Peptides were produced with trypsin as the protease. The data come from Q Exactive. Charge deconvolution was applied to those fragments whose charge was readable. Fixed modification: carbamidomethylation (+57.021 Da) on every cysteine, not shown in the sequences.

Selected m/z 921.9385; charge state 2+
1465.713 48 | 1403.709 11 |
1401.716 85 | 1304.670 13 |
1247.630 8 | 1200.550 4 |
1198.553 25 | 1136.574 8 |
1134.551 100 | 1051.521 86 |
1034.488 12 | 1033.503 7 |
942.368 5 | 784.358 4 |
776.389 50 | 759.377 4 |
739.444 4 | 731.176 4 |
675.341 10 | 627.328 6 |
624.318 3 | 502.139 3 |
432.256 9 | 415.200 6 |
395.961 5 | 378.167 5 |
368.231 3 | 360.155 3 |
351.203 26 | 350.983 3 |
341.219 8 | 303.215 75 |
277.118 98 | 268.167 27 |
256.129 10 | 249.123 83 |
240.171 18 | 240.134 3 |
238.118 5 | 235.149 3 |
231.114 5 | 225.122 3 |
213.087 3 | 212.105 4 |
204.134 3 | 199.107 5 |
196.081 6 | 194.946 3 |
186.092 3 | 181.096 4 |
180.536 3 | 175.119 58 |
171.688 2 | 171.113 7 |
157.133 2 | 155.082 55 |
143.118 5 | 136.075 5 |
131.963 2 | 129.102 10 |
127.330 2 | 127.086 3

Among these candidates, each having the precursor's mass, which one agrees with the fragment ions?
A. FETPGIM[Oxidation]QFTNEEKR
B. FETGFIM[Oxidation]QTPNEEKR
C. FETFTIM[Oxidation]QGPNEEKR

Answer: A (FETPGIM[Oxidation]QFTNEEKR). b and y ions matched in the spectrum: 10 for A, 7 for B and 7 for C.

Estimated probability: 99%
Assignments: 127.09 -> int(PG-CO), 143.12 -> int(GI-CO), 155.08 -> int(PG), 171.11 -> int(GI), 175.12 -> y1, 181.10 -> int(TP-H2O), 199.11 -> int(TP), 238.12 -> int(TPG-H2O), 249.12 -> a2, 256.13 -> int(TPG), 268.17 -> int(PGI), 277.12 -> b2, 303.22 -> y2, 360.16 -> b3-H2O, 378.17 -> b3, 415.20 -> int(PGIM[Oxidation]), 432.26 -> y3, 675.34 -> y5, 776.39 -> y6, 1033.50 -> y8-H2O, 1034.49 -> y8-NH3, 1051.52 -> y8, 1134.55 -> y9-CH4SO, 1198.55 -> y9, 1401.72 -> y12-CH4SO, 1465.71 -> y12